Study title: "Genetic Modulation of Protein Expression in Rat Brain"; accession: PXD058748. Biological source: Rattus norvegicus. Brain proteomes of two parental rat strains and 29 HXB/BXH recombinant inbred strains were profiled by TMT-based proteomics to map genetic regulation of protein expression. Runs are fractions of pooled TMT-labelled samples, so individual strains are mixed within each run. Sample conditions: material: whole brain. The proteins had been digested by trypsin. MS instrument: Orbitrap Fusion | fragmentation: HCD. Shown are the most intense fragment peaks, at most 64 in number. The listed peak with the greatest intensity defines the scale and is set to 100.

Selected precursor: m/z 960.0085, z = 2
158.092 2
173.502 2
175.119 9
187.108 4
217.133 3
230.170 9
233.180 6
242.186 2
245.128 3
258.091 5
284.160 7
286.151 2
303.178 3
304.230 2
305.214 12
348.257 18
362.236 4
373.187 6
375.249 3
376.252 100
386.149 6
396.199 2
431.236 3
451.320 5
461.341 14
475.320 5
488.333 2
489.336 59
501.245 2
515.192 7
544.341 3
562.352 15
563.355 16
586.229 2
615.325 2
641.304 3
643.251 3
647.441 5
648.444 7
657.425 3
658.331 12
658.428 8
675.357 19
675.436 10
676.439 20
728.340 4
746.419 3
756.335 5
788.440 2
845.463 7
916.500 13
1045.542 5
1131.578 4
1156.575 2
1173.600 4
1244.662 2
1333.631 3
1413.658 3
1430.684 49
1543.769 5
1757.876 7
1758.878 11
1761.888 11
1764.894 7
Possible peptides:
#1 [+304.2071]-AIPC[+57.0215]QEAGLPFQQR [firm, 99%]
Molecular formula: C78[13C]7H136N22[15N]2O24S
Theoretical neutral mass: 1918.0056 Da
Mass error: -1.6 ppm
Backbone bonds with an ion: 12 of 13
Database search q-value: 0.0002
Stretches of unproven order: P10-F11
Assigned peaks:
158.092 y1-NH3
175.119 y1
217.133 int. PF-CO
245.128 int. PF
258.091 int. PC[+57.0215]
286.151 y2-NH3
303.178 y2
305.214 intact tag
348.257 a1
373.187 int. PFQ
376.252 b1
386.149 int. PC[+57.0215]Q
431.236 y3
461.341 a2
489.336 b2
501.245 int. PFQQ
515.192 int. PC[+57.0215]QE
586.229 int. PC[+57.0215]QEA
643.251 int. PC[+57.0215]QEAG
658.331 y5-NH3
675.357 y5
746.419 b4
788.440 y6
845.463 y7
916.500 y8
1045.542 y9
1131.578 b8
1156.575 y10-NH3
1173.600 y10
1244.662 b9
1333.631 y11
1413.658 y12-NH3
1430.684 y12
1543.769 y13